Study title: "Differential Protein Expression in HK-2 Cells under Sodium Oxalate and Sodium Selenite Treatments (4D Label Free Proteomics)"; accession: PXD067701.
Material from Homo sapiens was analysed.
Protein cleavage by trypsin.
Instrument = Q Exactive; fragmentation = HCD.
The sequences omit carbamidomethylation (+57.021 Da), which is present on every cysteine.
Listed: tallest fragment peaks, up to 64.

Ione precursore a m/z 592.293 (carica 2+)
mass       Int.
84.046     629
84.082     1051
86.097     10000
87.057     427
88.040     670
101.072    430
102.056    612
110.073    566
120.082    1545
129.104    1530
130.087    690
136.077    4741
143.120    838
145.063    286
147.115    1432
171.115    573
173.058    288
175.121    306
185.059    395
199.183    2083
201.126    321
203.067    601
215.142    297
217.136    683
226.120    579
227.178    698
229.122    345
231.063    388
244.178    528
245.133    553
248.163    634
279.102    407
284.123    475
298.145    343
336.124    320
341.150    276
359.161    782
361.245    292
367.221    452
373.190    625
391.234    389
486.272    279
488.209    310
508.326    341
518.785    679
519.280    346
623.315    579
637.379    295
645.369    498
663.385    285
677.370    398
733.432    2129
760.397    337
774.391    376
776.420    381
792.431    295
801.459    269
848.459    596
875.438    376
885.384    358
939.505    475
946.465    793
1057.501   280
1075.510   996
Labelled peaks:
y(1)	147.115
y(2)	248.163
y(3)	361.245
y(4)	508.326
y(6)	733.432
y(6)^2	367.221
y(7)	848.459
b(2)	173.058
b(3)	336.124
y(1)-H2O	129.104
y(1)-NH3	130.087
a(1)	88.040
a(2)	145.063
internal IT	215.142
internal PQ	226.120
internal YD	279.102
internal DPQ	341.150
internal PQF	373.190
immonium Q-NH3	84.046
immonium K-NH3	84.082
immonium L/I	86.097
immonium Q	101.072
immonium F	120.082
immonium Y	136.077
Top candidate: DGYDPQFITK
P(correct): 99%
Chemical formula: C54H78N12O18 | Calculated mass: 1182.5557 Da | Share of listed intensity explained: 60% | Cleavages seen: 7 of 9 | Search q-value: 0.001 | Protein match: Helicase MOV-10 (MOV10, Q9HCE1) | Location: 718-727 | Organism: Homo sapiens | Observed mass: 1182.571 Da | Termini: one end was not made by the enzyme | Stretches of unproven order: D1-G2, P5-Q6